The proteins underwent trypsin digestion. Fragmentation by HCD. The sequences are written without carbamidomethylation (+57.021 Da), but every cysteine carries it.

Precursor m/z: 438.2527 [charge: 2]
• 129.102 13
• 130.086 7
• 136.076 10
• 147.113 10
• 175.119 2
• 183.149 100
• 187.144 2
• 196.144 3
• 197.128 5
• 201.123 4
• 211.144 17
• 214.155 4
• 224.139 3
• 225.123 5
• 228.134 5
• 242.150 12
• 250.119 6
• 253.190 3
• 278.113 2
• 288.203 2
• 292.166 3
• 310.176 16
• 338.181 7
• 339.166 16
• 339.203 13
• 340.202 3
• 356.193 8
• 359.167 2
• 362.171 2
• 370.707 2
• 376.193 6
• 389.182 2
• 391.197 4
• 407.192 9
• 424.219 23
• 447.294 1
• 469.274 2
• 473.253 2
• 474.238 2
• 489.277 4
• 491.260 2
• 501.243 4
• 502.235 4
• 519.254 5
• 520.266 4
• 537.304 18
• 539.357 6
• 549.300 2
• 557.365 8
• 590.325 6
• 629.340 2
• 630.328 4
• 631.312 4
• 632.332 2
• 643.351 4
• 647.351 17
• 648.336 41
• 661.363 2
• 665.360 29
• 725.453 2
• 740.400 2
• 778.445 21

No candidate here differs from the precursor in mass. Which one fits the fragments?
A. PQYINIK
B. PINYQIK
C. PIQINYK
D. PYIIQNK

The peptide is PIQINYK (C).

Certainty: very high
Assigned peaks: {"a2": 183.149, "y5-NH3": 648.336, "y5": 665.360, "y3": 424.219, "y6": 778.445, "y4": 537.304, "b2": 211.144, "y2": 310.176, "b3": 339.203, "y1-H2O": 129.102, "internal-IQ": 242.150, "imm Y": 136.076, "y1": 147.113, "y3-NH3": 407.192, "internal-QIN": 356.193, "y1-NH3": 130.086, "internal-NY-CO": 250.119, "internal-QINY": 519.254, "internal-IN": 228.134, "internal-INY": 391.197, "internal-IQ-CO": 214.155, "y2-H2O": 292.166, "internal-NY": 278.113, "b5-NH3": 549.300, "internal-IQIN": 469.274}